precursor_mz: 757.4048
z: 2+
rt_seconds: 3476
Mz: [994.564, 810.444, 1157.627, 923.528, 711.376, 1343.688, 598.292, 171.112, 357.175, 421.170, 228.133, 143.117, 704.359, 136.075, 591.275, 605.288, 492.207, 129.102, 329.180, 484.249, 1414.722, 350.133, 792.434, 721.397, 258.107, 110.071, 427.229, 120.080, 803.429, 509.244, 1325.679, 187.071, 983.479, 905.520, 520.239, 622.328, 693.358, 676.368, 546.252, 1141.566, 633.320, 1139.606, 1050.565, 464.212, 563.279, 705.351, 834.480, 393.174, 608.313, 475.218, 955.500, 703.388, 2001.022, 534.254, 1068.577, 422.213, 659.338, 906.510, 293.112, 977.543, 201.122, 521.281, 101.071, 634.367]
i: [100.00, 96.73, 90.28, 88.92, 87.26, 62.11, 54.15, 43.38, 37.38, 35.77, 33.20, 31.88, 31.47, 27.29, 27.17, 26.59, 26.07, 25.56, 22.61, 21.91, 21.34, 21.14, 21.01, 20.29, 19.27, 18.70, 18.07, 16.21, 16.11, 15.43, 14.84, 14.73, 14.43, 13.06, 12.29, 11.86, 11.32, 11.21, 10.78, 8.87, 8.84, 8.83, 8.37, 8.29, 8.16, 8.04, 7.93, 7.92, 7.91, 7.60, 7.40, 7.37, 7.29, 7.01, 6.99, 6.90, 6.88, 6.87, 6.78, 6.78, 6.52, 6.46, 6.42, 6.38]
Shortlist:
#1 VAGEYALVINGHSLA - confident
Modifications: none | Explained intensity: 78% | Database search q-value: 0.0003 | Source protein: Phospholipid-transporting ATPase (ATP8B2, A0A3Q1M082) | Residues: 810-824 | Species: Bos taurus | Neutral mass: 1512.795 Da | Residues whose order the peaks leave open: H12-A15
Annotated peaks: 110.071 imm. H, 136.075 imm. Y, 143.117 a2, 171.112 b2, 187.071 int. GE, 201.122 int. SL, 228.133 b3, 258.107 int. AGE, 293.112 int. EY, 329.180 a4, 350.133 int. GEY, 357.175 b4, 421.170 int. AGEY, 422.213 int. INGH, 427.229 y4, 484.249 y5, 520.239 b5, 563.279 a6, 591.275 b6, 598.292 y6, 676.368 a7, 693.358 y7-H2O, 704.359 b7, 711.376 y7, 792.434 y8-H2O, 803.429 b8, 810.444 y8, 905.520 y9-H2O, 923.528 y9, 977.543 y10-NH3, 994.564 y10, 1157.627 y11, 1325.679 y13-H2O, 1343.688 y13, 1414.722 y14

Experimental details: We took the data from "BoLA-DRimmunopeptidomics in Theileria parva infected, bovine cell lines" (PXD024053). In terms of species, the sample is from Bos taurus. Cell lysis, BoLA-I depletion then BoLA-DR immunoaffinity capture (ILA-21), acid elution, RP-HPLC fractionation with odd/even pooling; nanoLC-MS/MS on PepMap C18, HCD top20 on Orbitrap Fusion Lumos or Q Exactive HF-X. No enzymatic digestion preceded the measurement of these peptides.